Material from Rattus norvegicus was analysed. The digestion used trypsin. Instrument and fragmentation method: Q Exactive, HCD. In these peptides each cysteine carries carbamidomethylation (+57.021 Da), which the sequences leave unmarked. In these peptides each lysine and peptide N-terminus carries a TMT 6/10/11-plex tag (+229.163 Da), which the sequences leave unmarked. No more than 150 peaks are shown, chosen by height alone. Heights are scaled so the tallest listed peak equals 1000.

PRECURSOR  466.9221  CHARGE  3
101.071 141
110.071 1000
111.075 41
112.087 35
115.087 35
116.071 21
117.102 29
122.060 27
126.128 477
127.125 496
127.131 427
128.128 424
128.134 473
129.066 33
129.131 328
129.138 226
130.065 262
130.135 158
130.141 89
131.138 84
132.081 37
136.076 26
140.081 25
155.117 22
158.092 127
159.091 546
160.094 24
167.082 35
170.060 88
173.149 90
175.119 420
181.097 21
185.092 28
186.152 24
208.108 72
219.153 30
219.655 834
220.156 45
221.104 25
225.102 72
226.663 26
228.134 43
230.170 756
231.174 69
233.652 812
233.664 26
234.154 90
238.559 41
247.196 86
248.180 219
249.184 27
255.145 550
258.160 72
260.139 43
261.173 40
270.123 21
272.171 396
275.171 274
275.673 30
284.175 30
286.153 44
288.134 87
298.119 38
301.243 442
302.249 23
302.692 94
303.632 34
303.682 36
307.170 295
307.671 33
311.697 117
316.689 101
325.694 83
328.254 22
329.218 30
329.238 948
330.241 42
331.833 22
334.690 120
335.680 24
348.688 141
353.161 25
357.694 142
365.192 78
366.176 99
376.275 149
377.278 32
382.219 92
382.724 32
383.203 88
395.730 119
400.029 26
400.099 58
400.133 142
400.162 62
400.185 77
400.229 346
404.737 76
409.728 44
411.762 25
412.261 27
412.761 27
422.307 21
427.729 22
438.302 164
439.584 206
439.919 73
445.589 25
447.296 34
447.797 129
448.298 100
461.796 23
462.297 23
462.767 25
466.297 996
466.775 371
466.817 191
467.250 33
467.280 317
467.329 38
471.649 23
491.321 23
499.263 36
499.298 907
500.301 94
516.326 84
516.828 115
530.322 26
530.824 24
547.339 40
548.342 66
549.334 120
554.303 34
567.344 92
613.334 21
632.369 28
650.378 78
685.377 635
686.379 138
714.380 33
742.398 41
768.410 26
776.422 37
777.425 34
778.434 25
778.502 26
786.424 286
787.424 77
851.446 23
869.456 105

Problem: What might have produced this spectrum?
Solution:
1. VHM(+15.99)TWVQPR	99%

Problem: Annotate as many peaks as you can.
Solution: imm Q 101.071, imm H 110.071, imm H+i 111.075, imm R-NH3 112.087, reporter ion 126.128, reporter ion 127.125, reporter ion 127.131, reporter ion 128.128, reporter ion 128.134, reporter ion 129.131, reporter ion 129.138, reporter ion 130.135, reporter ion 130.141, reporter ion 131.138, y1-NH3 158.092, imm W 159.091, imm W+i 160.094, y1 175.119, int(VQ) 228.134, tag ion 230.170, tag ion+i 231.174, b2(2+) 233.652, b2(2+)+i 234.154, y2-NH3 255.145, int(WV-CO) 258.160, int(TW-CO) 260.139, int(TW-H2O) 270.123, y2 272.171, int(WV) 286.153, int(TW) 288.134, a1 301.243, a1+i 302.249, b3(2+) 307.170, b3(2+)+i 307.671, b1 329.238, b1+i 330.241, b4-H2O(2+) 348.688, b4(2+) 357.694, y3-H2O 382.219, y3-NH3 383.203, y3 400.229, a2 438.302, p-CH4SO(3+) 445.589, y4 499.298, y4+i 500.301, b3-CH4SO 549.334, b3 613.334, b4-CH4SO 650.378, y5 685.377, y5+i 686.379, b4 714.380, y6-H2O 768.410, y6 786.424, y6+i 787.424

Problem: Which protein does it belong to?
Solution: 26S proteasome non-ATPase regulatory subunit 13 (Psmd13, B0BN93), residues 331 to 339.

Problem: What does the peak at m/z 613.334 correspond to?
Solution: The m/z 613.334 peak is b3, meaning the first 3 residues (VHM), charge 1+.

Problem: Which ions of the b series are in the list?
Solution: b1, b2, b3 and b4.

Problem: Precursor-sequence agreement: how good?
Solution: Calculated m/z: 466.9220; error: +0.3 ppm.